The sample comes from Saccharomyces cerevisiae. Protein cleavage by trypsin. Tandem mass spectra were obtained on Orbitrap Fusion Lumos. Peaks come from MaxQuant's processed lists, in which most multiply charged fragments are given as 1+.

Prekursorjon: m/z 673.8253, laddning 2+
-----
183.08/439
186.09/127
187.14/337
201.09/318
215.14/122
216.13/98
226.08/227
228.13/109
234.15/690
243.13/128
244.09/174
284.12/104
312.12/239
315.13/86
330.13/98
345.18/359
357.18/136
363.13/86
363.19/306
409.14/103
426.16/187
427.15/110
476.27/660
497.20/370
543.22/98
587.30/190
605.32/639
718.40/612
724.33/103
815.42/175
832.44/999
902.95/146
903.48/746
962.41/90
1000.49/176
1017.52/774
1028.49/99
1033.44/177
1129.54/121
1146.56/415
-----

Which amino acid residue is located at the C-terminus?
K, lysine.

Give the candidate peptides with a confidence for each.
- EAENANLELESK	near certain, 99%

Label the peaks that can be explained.
234.15 y2, 363.19 y3, 476.27 y4, 605.32 y5, 718.40 y6, 832.44 y7, 903.48 y8, 1017.52 y9, 1146.56 y10, 201.09 b2, 330.13 b3, 216.13 y2-H2O, 345.18 y3-H2O, 587.30 y5-H2O, 815.42 y7-NH3, 1000.49 y9-NH3, 1129.54 y10-NH3, 183.08 b2-H2O, 312.12 b3-H2O, 426.16 b4-H2O, 427.15 b4-NH3, 497.20 b5-H2O, 724.33 b7-H2O, 186.09 int NA, 215.14 int LE-CO, 226.08 int EN-H2O, 228.13 int NL, 243.13 int LE, 244.09 int EN, 315.13 int AEN, 357.18 int NLE

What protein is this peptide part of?
20S-pre-rRNA D-site endonuclease NOB1 (NOB1, Q08444), residues 173 to 184.

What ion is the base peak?
m/z 832.44 is y7: the last 7 residues (NLELESK), charge 1+.